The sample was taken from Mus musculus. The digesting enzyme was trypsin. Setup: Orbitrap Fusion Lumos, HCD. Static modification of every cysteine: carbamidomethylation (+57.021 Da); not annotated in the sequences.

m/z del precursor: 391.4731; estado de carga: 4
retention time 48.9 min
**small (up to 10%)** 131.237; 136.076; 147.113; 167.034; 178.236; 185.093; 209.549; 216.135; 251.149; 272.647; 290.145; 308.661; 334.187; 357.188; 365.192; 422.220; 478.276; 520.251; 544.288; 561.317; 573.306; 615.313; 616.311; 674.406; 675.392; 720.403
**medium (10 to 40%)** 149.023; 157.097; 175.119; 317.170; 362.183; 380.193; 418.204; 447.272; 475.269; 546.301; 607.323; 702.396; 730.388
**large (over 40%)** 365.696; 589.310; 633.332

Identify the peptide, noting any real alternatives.
* ELHINLIPSKQDR | 99%

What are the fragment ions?
int. PS-CO (157.097); y1 (175.119); int. PS (185.093); int. SK (216.135); int. LH (251.149); y2 (290.145); y5-NH3(2+) (308.661); y5(2+) (317.170); y6-NH3(2+) (357.188); b3-H2O (362.183); int. HIN (365.192); y6(2+) (365.696); b3 (380.193); y3 (418.204); b4-H2O (475.269); int. LHIN (478.276); y4 (546.301); b5-H2O (589.310); b5 (607.323); y5-H2O (615.313); y5-NH3 (616.311); y5 (633.332); b6-H2O (702.396); b6 (720.403); y6 (730.388)

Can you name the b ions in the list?
b3, b5 and b6.

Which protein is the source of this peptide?
Heat shock protein HSP 90-alpha (Hsp90aa1, P07901), residues 75 to 87.